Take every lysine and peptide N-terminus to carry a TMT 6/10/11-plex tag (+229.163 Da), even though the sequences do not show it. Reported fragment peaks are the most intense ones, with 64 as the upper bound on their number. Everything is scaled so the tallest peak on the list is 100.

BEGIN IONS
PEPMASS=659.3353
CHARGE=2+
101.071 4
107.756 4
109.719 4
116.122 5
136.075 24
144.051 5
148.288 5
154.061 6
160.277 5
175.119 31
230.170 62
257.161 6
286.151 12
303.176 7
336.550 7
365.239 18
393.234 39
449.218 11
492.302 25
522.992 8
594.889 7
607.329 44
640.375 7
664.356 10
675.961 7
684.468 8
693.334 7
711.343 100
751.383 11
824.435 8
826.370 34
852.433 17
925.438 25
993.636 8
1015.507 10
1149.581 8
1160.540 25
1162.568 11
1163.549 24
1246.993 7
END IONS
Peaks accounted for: 711.343 [y6+], 230.170 [whole tag], 607.329 [b3+], 393.234 [b1+], 826.370 [y7+], 175.119 [y1+], 925.438 [y8+], 492.302 [b2+], 136.075 [imm(Y)], 365.239 [a1+], 852.433 [b6+], 286.151 [y2-NH3+], 449.218 [y3-NH3+], 751.383 [b5+], 664.356 [b4+], 824.435 [a6+], 303.176 [y2+], 693.334 [y6-H2O+], 101.071 [imm(Q)]
Shortlist:
- YVN[Deamidated]GSTYQR | 99%
Monoisotopic mass: 1316.6564 Da | Mass error: -0.2 ppm | Bond coverage: 8 of 8 | Protein match: Pre-mRNA-processing-splicing factor 8 (PRPF8, A0A8C0NBM6) | Position in protein: 219-227 | Stretches of unproven order: none

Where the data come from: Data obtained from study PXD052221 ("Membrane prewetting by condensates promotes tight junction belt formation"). The sample originates from Canis lupus familiaris. Experimental condition: strain: MDCK-II. Enzyme: trypsin. Mass spectrometer: Orbitrap Fusion Lumos.